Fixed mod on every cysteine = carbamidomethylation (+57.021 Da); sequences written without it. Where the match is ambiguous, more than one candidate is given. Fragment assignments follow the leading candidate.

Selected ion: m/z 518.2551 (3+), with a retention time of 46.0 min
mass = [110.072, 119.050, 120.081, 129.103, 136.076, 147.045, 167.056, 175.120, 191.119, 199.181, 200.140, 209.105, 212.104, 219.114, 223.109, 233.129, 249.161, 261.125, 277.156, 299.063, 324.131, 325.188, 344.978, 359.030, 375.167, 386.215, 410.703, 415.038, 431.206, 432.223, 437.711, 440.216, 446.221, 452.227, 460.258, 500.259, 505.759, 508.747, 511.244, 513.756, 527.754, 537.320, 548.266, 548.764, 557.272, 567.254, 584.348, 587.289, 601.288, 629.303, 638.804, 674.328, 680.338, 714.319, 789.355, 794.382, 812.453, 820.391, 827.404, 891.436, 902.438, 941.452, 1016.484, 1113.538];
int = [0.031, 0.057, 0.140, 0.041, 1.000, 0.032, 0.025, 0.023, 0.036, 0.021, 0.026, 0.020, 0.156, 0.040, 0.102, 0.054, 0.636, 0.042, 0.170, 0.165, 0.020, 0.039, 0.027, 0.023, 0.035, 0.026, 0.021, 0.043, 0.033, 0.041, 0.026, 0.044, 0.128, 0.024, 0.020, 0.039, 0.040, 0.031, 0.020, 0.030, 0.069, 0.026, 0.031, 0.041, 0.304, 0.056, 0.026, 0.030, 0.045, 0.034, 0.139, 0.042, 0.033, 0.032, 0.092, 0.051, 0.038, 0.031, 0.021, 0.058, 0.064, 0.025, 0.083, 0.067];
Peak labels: {"y2": 223.109, "y4": 431.206, "y6": 674.328, "y7": 789.355, "y8": 902.438, "y9": 1016.484, "y9(2+)": 508.747, "y10": 1113.538, "y10(2+)": 557.272, "y11(2+)": 638.804, "b2": 277.156, "b3": 440.216, "y10-18(2+)": 548.266, "y10-17(2+)": 548.764, "a2": 249.161, "int AF-28": 191.119, "int HA": 209.105, "int PN": 212.104, "int AF": 219.114, "int YP-28": 233.129, "int YP": 261.125, "int DHA": 324.131, "int PNI": 325.188, "int YPN": 375.167, "int KDHA": 452.227, "imm. H": 110.072, "imm. F": 120.081, "imm. Y": 136.076}
Match: YLYPNIDKDHAFG
Probability correct: 0.99
Mods: none
Elemental formula: C73H101N17O21
Theoretical neutral mass: 1551.7358 Da
Share of listed intensity explained: 71%
Cleavages seen: 8 of 12
Organism: Homo sapiens
Observed mass: 1551.743 Da

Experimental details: The analysed material came from Homo sapiens. Precursors were fragmented using HCD.